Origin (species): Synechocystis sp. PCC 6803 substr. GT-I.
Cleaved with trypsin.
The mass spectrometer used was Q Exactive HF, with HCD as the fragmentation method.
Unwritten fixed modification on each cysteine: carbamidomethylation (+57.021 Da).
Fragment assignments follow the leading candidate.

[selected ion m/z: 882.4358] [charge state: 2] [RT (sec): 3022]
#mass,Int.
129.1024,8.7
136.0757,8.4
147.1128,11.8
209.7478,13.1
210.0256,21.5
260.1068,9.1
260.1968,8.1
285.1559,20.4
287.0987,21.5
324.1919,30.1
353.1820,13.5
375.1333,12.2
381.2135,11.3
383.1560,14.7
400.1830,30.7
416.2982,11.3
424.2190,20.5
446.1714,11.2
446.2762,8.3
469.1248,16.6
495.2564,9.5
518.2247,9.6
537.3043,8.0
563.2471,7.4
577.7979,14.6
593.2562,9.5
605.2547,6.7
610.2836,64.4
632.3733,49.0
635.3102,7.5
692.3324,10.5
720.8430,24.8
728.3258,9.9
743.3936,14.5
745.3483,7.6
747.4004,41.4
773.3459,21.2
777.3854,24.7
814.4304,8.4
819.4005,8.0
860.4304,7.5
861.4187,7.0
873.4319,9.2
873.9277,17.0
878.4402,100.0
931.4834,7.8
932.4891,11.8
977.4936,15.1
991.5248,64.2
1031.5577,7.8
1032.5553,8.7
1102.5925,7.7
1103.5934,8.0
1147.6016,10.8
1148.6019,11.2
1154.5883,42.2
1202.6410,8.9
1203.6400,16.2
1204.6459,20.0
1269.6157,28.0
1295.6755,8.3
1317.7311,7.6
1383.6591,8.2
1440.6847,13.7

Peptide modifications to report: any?
Yes. Modification(s): cyclisation to pyroglutamate on the N-terminus.

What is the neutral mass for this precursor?
The expression (m/z − 1.00728) × 2 evaluates to 1762.857 Da.

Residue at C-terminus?
That is lysine (K).

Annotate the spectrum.
147.1128 y1 +K, 260.1968 y2 +L, 416.2982 y3 +R, 632.3733 y5 +SE, 747.4004 y6 +D, 878.4402 y7 +M, 991.5248 y8 +I, 1154.5883 y9 +Y, 577.7979 y9²⁺, 1269.6157 y10 +D, 635.3102 y10²⁺, 1383.6591 y11 +N, 692.3324 y11²⁺, 1440.6847 y12 +G, 720.8430 y12²⁺, 777.3854 y13²⁺ +L, 324.1919 b3 +(pyro)-QVL, 381.2135 b4 +G, 495.2564 b5 +N, 610.2836 b6 +D, 773.3459 b7 +Y, 129.1024 y1-H2O, 860.4304 y7-H2O, 861.4187 y7-NH3, 593.2562 b6-NH3, 745.3483 a7, 873.4319 precursor-H2O²⁺, 873.9277 precursor-NH3²⁺, 285.1559 int LGN, 287.0987 int GND, 400.1830 int LGND, 136.0757 Imm-Y

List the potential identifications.
(pyro)-QVLGNDYIMDSERLK
Probability correct: 99%
Looks chimeric with: MQDAITAVINSADVQGK (2+, m/z 880.95): 260.1068 b2, 375.1333 b3, 446.1714 b4, 931.4834 y9, 1202.6410 y12